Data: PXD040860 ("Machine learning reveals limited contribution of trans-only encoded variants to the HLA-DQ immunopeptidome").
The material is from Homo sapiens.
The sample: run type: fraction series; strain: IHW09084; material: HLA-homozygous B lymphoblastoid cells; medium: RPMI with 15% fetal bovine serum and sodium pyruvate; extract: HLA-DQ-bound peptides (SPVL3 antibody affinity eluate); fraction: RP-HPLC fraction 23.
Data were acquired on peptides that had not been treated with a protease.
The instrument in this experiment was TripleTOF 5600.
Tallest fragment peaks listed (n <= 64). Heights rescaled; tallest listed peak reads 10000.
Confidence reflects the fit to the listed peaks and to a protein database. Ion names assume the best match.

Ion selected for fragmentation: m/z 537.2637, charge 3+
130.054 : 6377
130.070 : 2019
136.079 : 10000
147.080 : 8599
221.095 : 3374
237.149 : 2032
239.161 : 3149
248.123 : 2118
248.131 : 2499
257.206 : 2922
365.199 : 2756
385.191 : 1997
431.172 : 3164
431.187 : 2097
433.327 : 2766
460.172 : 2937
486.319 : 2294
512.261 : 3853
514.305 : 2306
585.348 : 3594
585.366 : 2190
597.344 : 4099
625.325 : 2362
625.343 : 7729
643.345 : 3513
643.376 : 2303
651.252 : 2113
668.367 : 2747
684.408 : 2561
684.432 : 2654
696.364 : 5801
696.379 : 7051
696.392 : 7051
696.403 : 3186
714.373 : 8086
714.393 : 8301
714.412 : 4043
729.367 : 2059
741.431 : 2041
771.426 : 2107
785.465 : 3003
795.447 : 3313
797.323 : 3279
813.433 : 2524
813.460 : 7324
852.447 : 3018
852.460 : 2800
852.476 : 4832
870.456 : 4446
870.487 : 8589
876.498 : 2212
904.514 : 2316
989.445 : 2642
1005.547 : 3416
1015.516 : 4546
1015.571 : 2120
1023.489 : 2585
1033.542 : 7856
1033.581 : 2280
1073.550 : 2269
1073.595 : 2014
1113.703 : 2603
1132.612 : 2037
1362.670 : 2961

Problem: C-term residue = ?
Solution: Q = glutamine.

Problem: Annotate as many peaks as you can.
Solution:
b8: 870.487
b6: 714.393
b9: 1033.542
b5-H2O: 625.343
b7: 813.460
b6-H2O: 696.379
b8-H2O: 852.476
b4-H2O: 512.261
int. PRFIA: 585.348
a9: 1005.547
b7-H2O: 795.447
y7: 797.323
a7: 785.465
b12: 1362.670
y4-H2O: 460.172
y2: 248.123
b10: 1132.612

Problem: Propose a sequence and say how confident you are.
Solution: EPRFIAVGYVDDTQ
Assignment confidence: 99%
Close rivals: none